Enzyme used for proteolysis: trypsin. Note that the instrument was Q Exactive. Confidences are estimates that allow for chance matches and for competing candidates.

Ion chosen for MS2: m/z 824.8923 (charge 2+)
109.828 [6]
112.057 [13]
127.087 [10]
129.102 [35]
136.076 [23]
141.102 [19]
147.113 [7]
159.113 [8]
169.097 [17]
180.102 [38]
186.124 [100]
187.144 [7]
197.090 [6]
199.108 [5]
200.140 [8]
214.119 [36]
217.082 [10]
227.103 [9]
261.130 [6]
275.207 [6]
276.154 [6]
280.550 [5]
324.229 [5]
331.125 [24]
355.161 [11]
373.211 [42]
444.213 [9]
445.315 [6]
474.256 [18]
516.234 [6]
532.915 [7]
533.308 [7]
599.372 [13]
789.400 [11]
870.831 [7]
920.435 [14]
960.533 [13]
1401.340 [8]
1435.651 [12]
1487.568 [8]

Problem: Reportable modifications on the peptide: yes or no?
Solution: No, there is none to report.

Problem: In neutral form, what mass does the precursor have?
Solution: With 1.00728 as the proton mass, (m/z − 1.00728) × 2 = 1647.770 Da.

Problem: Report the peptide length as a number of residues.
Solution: Residue count: 15.

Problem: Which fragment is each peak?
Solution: y(1) +K 147.113, y(2) +E 276.154, y(3) +P 373.211, y(4) +T 474.256, y(7) +SID 789.400, y(8) +M 920.435, y(13) 1435.651, b(2) +NV 214.119, y(1)-H2O 129.102, b(2)-NH3 197.090, a(2) 186.124, int(TP) 199.108, int(SE) 217.082, int(PE) 227.103

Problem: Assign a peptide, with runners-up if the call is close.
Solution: NVGSEEIMSIDTPEK - firm

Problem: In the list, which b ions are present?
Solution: b2.